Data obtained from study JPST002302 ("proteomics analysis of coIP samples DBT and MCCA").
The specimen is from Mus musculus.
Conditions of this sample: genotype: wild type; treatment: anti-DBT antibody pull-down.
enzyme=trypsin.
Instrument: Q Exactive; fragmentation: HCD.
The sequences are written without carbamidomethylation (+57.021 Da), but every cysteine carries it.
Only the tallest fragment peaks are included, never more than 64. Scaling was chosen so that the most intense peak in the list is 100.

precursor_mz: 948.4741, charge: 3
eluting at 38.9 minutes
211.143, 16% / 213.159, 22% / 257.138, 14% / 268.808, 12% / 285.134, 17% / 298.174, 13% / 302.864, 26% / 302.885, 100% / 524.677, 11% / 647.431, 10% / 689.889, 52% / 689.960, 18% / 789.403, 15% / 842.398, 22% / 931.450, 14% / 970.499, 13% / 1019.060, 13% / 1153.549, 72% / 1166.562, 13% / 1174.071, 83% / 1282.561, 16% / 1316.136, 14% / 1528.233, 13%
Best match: VIFHPEFLSSTSPLLPVDYEEFVR with a sodium ion in place of a proton (+21.982 Da) (unlocalised) (prob. 40%) / something else (prob. 60%)
Assigned peaks:
y20(2+) 1174.071
y9 1153.549
b2 213.159
y6 842.398
b14(2+) 789.403
y22(2+) 1316.136
internal-SPL 298.174